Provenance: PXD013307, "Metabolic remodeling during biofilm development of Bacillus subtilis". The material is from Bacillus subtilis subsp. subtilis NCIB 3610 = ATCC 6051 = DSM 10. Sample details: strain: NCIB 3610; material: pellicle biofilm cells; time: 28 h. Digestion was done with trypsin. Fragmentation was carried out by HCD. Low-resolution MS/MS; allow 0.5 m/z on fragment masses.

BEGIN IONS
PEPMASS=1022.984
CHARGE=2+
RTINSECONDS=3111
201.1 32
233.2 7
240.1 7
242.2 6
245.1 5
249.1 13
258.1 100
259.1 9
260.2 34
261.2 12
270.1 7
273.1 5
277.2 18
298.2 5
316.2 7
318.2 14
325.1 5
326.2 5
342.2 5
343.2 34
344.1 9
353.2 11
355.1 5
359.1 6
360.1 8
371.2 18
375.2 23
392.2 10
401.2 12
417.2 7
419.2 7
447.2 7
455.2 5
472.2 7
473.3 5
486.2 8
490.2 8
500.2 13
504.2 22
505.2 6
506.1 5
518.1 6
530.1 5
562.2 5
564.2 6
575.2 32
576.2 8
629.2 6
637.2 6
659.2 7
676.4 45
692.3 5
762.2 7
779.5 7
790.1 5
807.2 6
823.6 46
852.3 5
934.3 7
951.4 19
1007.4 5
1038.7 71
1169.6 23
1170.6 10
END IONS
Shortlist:
1) TVGLFEDNMSQFTAEDLK (0.99)
PTMs: none | Formula: C89H137N21O32S | Calculated mass: 2043.9459 Da | Share of listed intensity explained: 67% | Backbone bonds with an ion: 12 of 17 | Protein match: Probable acyl-CoA dehydrogenase (fadE, O32176) | Protein's organism: Bacillus subtilis | Neutral mass: 2043.953 Da
Marked peaks: {"y2+": 260.2, "y3+": 375.2, "y4+": 504.2, "y5+": 575.2, "y6+": 676.4, "y7+": 823.6, "y8+": 951.4, "y9+": 1038.7, "y10+": 1169.6, "b2+": 201.1, "b3+": 258.1, "b4+": 371.2, "b9+": 1007.4, "y2-H2O+": 242.2, "y4-H2O+": 486.2, "b3-H2O+": 240.1, "b4-H2O+": 353.2, "b5-H2O+": 500.2, "a4+": 343.2, "a5+": 490.2, "y4+ isotope": 505.2, "y5+ isotope": 576.2, "y10+ isotope": 1170.6}